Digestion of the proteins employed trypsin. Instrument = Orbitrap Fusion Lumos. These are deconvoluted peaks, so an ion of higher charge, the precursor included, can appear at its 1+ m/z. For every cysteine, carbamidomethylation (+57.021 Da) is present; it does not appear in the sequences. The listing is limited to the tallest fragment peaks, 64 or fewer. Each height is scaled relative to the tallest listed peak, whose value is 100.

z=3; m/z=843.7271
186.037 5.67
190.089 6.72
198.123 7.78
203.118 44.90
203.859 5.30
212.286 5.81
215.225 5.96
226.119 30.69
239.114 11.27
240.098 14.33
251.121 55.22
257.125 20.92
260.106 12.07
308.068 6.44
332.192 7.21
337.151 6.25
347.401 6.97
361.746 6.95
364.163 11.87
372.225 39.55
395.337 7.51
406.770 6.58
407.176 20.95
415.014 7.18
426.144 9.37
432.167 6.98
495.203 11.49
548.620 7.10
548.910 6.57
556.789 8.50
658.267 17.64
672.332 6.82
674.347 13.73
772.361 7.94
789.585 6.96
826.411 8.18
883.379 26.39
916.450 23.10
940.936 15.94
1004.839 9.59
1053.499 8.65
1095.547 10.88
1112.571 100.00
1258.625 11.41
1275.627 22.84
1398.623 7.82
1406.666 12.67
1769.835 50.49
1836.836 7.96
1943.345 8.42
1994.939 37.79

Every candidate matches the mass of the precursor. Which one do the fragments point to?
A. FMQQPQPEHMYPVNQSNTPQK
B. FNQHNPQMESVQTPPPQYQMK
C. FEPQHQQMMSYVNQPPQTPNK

A

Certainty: 99%
Peaks accounted for:
198.12,int. QP-CO
226.12,int. QP
251.12,a(2)
257.13,int. QQ
260.11,int. MQ
364.16,int. PEH
372.23,y(3)
407.18,b(3)
432.17,int. HMY
495.20,int. PEHM
556.79,y(10)++
658.27,int. PEHMY
674.35,y(6)
772.36,y(13)++
916.45,y(8)
940.94,y(16)-NH3++
1053.50,y(18)-NH3++
1095.55,y(10)-NH3
1112.57,y(10)
1258.63,y(11)-NH3
1275.63,y(11)
1406.67,y(12)
1769.84,y(15)
1994.94,y(17)